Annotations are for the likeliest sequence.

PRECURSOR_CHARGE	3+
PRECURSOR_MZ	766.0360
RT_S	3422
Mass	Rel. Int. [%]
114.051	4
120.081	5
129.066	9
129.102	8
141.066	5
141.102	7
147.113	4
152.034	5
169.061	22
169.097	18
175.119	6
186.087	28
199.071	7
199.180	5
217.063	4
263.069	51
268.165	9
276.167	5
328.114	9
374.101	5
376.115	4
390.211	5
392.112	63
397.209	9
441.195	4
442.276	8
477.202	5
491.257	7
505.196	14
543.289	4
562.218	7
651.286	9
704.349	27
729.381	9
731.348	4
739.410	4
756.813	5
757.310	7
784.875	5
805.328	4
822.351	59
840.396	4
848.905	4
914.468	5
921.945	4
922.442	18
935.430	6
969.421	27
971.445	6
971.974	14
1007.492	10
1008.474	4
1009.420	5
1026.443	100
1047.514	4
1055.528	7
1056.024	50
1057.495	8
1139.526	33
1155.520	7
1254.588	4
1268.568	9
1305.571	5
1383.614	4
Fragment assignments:
- y1 +K, 147.113
- y3 +SY, 397.209
- y10, 1155.520
- y11 +V, 1254.588
- y14++ +GEK, 784.875
- y15++ +Q, 848.905
- y16++ +F, 922.442
- y17++ +V, 971.974
- y18++ +A, 1007.492
- y19++ +P, 1056.024
- y19+++, 704.349
- b2 +GQ, 186.087
- y1-H2O, 129.102
- y9-H2O, 1008.474
- y15-NH3++, 840.396
- y19-NH3++, 1047.514
- b2-NH3, 169.061
- internal-PAV, 268.165
- immonium F, 120.081
Possible peptides:
#1 GQPAVFQGEKVEGN(+0.98)DQTISYK: very likely
PTMs: deamidation on N14 | Chemical formula: C100H154N26O36 | Calculated monoisotopic mass: 2295.1019 Da | Precursor mass error: -6.8 ppm | Share of listed intensity explained: 29% | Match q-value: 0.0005 | Order not fixed by the main ion series: G1-Q2, G8-K10, E12-I18, S19-Y20

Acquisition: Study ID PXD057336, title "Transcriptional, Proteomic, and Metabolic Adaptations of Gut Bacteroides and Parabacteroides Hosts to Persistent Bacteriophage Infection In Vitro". Proteins were proteolysed with trypsin. Which instrument and fragmentation? Orbitrap Exploris 480 and HCD.